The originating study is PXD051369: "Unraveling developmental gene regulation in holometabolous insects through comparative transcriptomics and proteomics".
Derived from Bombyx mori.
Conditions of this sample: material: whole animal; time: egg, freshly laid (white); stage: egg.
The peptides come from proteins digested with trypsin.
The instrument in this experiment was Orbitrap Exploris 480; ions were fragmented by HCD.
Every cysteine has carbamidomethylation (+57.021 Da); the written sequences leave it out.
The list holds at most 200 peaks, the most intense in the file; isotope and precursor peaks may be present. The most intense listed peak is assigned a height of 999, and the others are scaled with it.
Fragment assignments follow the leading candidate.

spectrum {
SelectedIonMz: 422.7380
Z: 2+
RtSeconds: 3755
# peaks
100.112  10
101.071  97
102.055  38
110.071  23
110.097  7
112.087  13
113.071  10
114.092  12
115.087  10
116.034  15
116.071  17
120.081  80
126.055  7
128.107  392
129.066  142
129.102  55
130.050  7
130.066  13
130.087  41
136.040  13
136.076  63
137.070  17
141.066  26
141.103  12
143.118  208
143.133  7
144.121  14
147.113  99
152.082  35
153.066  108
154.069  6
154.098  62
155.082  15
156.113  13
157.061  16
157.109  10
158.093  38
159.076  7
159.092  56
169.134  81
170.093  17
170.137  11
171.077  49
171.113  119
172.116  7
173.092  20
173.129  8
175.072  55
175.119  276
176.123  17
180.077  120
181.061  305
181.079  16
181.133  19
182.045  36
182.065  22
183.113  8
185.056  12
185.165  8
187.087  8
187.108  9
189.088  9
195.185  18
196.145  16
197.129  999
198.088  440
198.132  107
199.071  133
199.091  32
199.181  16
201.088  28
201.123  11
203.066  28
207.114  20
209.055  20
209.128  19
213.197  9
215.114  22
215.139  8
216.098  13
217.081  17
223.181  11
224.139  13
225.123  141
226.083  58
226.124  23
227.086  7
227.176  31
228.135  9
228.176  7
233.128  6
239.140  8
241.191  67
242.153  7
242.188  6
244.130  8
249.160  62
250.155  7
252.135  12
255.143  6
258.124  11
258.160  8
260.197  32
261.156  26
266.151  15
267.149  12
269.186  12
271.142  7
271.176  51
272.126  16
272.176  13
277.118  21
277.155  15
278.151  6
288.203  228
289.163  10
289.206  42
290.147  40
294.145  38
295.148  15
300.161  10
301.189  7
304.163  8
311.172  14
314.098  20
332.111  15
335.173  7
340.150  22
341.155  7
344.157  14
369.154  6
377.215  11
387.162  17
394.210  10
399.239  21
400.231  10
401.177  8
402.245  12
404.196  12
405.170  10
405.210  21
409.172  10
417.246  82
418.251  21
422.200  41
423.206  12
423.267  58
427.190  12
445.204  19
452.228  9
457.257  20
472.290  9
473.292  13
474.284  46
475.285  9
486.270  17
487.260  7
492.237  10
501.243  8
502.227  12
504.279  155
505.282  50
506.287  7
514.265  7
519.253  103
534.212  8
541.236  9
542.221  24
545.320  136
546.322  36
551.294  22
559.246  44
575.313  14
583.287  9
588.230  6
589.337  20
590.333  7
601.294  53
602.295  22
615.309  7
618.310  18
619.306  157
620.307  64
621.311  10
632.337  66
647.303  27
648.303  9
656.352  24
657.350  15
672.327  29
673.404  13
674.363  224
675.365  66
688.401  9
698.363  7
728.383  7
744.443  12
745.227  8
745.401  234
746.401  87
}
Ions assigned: 175.119 -> y1, 288.203 -> y2, 474.284 -> y3, 545.320 -> y4, 674.363 -> y5, 745.401 -> y6, 171.113 -> b2, 157.109 -> y1-H2O, 158.093 -> y1-NH3, 271.176 -> y2-NH3, 457.257 -> y3-NH3, 656.352 -> y5-H2O, 143.118 -> a2, 272.126 -> int AEA, 102.055 -> immonium E, 112.087 -> immonium R-NH3, 159.092 -> immonium W, 144.121 -> a2 isotope, 172.116 -> b2 isotope, 176.123 -> y1 isotope, 289.206 -> y2 isotope, 475.285 -> y3 isotope, 546.322 -> y4 isotope, 657.350 -> y5-H2O isotope, 675.365 -> y5 isotope, 746.401 -> y6 isotope
Interpretation: VAEAWLR (high)
Modified residues: none
Elemental formula: C39H61N11O10
Error: +1.4 ppm
Intensity explained: 24%
Cleavages seen: 6 of 6
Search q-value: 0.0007
Protein match: PAT complex subunit CCDC47 (101738481, A0A8R1WK87)
Protein positions: 397-403
Organism: Bombyx mori
Precursor neutral mass: 843.461 Da
Order not fixed by the main ion series: none